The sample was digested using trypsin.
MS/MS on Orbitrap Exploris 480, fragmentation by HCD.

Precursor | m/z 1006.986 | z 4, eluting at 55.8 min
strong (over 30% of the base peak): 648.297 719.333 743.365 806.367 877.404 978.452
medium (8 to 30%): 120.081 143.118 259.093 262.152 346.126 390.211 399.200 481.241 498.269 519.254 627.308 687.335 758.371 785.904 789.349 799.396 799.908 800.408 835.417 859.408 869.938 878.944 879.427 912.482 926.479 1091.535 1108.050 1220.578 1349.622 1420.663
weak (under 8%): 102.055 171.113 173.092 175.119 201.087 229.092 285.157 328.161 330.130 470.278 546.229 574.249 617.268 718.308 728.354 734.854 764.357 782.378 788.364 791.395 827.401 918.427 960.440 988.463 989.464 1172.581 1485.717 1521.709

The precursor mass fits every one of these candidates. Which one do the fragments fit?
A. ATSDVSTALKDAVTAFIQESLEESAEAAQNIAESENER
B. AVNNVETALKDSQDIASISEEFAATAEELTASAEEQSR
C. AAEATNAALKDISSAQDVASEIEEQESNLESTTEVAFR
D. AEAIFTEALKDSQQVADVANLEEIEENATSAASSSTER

B fits best. Ion matches (b and y): 2 for A, 27 for B, 2 for C and 4 for D.

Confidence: 0.99
Identified fragments: 102.055 [immonium E], 120.081 [immonium F], 143.118 [a2], 171.113 [b2], 173.092 [internal-TA], 175.119 [y1], 201.087 [internal-AE], 229.092 [internal-NN], 259.093 [internal-EE], 262.152 [y2], 285.157 [b3], 328.161 [internal-VNN], 330.130 [internal-AEE], 346.126 [internal-SEE], 390.211 [y3], 399.200 [b4], 481.241 [b5-17], 498.269 [b5], 519.254 [y4], 627.308 [b6], 648.297 [y5], 719.333 [y6], 728.354 [b7], 734.854 [b14-17^2], 743.365 [b14^2], 791.395 [b15-17^2], 799.396 [b8], 799.908 [b15^2], 800.408 [b15^2 iso1], 806.367 [y7], 869.938 [b17-18^2], 877.404 [y8], 878.944 [b17^2], 912.482 [b9], 926.479 [b18-18^2], 960.440 [y9-18], 978.452 [y9], 1091.535 [y10], 1108.050 [b21^2], 1172.581 [b22-18^2], 1220.578 [y11], 1349.622 [y12], 1420.663 [y13], 1485.717 [b14], 1521.709 [y14]